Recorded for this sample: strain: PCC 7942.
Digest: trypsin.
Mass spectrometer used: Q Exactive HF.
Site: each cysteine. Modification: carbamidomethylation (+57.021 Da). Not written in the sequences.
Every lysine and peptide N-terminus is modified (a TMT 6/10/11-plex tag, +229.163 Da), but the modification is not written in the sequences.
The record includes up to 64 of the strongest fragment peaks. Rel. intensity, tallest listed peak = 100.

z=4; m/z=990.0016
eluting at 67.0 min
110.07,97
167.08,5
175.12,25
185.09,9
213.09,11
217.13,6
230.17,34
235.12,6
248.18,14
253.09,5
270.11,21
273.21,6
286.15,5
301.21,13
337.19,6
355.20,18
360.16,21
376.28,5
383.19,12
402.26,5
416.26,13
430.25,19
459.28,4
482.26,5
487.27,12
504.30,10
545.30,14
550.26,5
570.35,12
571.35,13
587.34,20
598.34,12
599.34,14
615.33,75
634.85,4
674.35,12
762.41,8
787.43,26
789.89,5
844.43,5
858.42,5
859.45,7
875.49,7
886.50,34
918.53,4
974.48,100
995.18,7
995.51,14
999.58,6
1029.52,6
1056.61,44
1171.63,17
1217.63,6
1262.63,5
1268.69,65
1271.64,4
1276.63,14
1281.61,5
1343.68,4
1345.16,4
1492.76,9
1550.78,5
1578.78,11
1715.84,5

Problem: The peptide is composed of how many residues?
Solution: Length: 33 residues.

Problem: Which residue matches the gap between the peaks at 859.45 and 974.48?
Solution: The gap comes to 115.03. The residue that fits is aspartate (D), residue mass 115.03.

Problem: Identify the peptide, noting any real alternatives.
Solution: AEGQPFDPSLHDAVLREETTEHPDGIVLEELQR - 99%

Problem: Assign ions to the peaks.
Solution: 175.12 [y1]; 416.26 [y3]; 545.30 [y4]; 674.35 [y5]; 787.43 [y6]; 886.50 [y7]; 999.58 [y8]; 1056.61 [y9]; 1171.63 [y10]; 1268.69 [y11]; 634.85 [y11(2+)]; 1217.63 [y21(2+)]; 1343.68 [y23(2+)]; 995.18 [y26(3+)]; 301.21 [b1]; 430.25 [b2]; 487.27 [b3]; 615.33 [b4]; 859.45 [b6]; 974.48 [b7]; 1271.64 [b10]; 1276.63 [b21(2+)]; 1345.16 [b22(2+)]; 286.15 [y2-NH3]; 273.21 [a1]; 402.26 [a2]; 459.28 [a3]; 587.34 [a4]; 167.08 [PS-H2O internal]; 185.09 [PS internal]; 213.09 [DP internal]; 235.12 [HP internal]; 253.09 [HD internal]; 270.11 [PDG internal]; 360.16 [PFD internal]; 383.19 [PDGI internal]; 482.26 [PDGIV internal]; 550.26 [PSLHD internal]; 110.07 [immonium H]; 230.17 [cleaved tag]; 995.51 [y26(3+) M+1]